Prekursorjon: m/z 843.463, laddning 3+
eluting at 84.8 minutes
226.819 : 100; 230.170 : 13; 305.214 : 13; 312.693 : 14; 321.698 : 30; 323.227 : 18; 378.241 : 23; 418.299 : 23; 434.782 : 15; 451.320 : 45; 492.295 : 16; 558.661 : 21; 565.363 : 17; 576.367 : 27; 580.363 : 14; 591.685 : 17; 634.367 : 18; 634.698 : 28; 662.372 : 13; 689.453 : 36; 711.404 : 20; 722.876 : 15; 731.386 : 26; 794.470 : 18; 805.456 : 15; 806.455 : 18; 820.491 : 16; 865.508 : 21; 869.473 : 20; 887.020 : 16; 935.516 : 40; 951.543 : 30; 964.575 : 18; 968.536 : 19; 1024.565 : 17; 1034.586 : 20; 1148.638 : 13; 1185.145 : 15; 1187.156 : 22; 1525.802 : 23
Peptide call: (tmtpro)-SLAIMDVNQNAVVSAMEK(tmtpro)
Assignment confidence: very high
Modified residues: a TMTpro tag on the N-terminus and a TMTpro tag on K18
Explained intensity: 31%
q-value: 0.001
Measured neutral mass: 2527.367 Da
Marked peaks:
451.320,y1
580.363,y2
711.404,y3
869.473,y5
968.536,y6
576.367,b3
689.453,b4
820.491,b5
935.516,b6
1034.586,b7
1148.638,b8
305.214,cleaved tag

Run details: The proteins were cleaved with trypsin. What were the spectra measured on? Orbitrap Fusion Lumos.